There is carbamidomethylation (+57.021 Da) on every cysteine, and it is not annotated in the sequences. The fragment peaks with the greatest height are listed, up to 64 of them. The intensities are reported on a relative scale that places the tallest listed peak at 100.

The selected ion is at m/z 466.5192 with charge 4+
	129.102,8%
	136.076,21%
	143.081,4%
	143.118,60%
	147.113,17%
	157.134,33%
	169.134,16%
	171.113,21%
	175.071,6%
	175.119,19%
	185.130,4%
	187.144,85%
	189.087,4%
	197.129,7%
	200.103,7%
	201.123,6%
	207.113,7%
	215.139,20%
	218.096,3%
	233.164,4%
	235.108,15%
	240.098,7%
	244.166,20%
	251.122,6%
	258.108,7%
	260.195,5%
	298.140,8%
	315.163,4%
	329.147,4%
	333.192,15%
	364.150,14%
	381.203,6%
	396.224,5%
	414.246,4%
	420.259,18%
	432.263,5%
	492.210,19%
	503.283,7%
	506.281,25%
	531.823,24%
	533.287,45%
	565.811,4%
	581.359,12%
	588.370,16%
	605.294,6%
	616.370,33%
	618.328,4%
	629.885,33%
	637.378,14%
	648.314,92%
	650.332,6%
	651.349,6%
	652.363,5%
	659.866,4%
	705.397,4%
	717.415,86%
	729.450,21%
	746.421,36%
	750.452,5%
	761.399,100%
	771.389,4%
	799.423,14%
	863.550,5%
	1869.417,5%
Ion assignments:
| m/z | ion |
|---|---|
| 147.113 | y1+ +K |
| 244.166 | y2+ +P |
| 637.378 | y5+ +HQK |
| 863.550 | y7+ +II |
| 531.823 | y9++ +AQ |
| 581.359 | y10++ +V |
| 629.885 | y11++ +P |
| 420.259 | y11+++ |
| 235.108 | b2+ +YA |
| 364.150 | b3+ +E |
| 492.210 | b4+ +Q |
| 605.294 | b5+ +L |
| 129.102 | y1-H2O+ |
| 207.113 | a2+ |
| 329.147 | internal AEQ |
| 396.224 | internal PVAQ |
| 136.076 | imm. Y |
Proposed peptide: YAEQLPVAQIIHQKPK
Reliability: 99%
Theoretical neutral mass: 1862.0414 Da
Error: +3.4 ppm
Intensity explained: 21%
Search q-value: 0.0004
Protein match: GPI-anchor transamidase (Pigk, Q9CXY9)
Protein's organism: Mus musculus
Order not fixed by the main ion series: Y1-A2, A8-Q9, H12-K14

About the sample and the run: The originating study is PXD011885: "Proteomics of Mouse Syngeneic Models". Organism(s): Mus musculus. Sample conditions: strain: CT26; tumor type: colorectal cancer; extract: membrane-enriched fraction. Enzymatic digestion was performed using trypsin. The fragmentation method was HCD, and the measurements were made on Q Exactive.